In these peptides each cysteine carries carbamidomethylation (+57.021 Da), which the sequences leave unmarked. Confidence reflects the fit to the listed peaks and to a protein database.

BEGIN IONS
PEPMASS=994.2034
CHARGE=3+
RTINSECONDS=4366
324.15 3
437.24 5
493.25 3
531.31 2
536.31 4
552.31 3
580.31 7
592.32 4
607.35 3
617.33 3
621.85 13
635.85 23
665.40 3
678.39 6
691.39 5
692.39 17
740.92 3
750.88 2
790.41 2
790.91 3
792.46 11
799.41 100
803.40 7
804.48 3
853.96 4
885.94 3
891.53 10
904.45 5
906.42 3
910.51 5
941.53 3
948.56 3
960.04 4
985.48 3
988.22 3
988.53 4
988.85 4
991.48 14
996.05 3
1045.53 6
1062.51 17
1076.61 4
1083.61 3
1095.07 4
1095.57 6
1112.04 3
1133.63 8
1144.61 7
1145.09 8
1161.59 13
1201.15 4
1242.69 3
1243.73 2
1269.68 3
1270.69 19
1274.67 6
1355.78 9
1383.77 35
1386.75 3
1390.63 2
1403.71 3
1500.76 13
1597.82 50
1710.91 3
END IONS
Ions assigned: y(5)+ 617.33, y(7)+ 803.40, y(8)+ 904.45, y(9)+ 991.48, y(10)+ 1062.51, y(11)+ 1161.59, y(12)+ 1274.67, y(13)+ 1403.71, y(14)+ 1500.76, y(14)++ 750.88, y(15)+ 1597.82, y(15)++ 799.41, y(16)+ 1710.91, y(20)++ 1045.53, y(21)++ 1095.07, y(22)++ 1144.61, y(23)++ 1201.15, y(24)++ 1269.68, b(5)+ 580.31, b(7)+ 792.46, b(8)+ 891.53, b(10)+ 1076.61, b(11)+ 1133.63, b(12)+ 1270.69, b(12)++ 635.85, b(13)+ 1383.77, b(13)++ 692.39, b(14)++ 740.92, b(16)++ 853.96, b(17)++ 910.51, b(18)++ 960.04, y(15)-H2O++ 790.41, a(5)+ 552.31, a(12)+ 1242.69, a(13)+ 1355.78, prec-NH3+++ 988.53, int(PPE) 324.15, int(LPPE) 437.24, int(PPEIV) 536.31, int(PPEIVA) 607.35, y(15)-H2O++ 13C 790.91, y(21)++ 13C 1095.57
Leading candidate: LSLEHLVVGQGHLPPEIVASTGENQISR (confident)
Modified residues: none
Matched intensity: 85%
Backbone bonds with an ion: 18 of 27
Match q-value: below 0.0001
Protein's organism: Nasonia vitripennis

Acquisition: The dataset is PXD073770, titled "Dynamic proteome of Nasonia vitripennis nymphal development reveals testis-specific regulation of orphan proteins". The sample analysed here came from Nasonia vitripennis. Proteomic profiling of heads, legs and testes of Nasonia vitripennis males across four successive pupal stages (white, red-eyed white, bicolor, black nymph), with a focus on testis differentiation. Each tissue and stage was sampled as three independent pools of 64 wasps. Cleavage enzyme: trypsin. The peptides were measured on Q Exactive HF.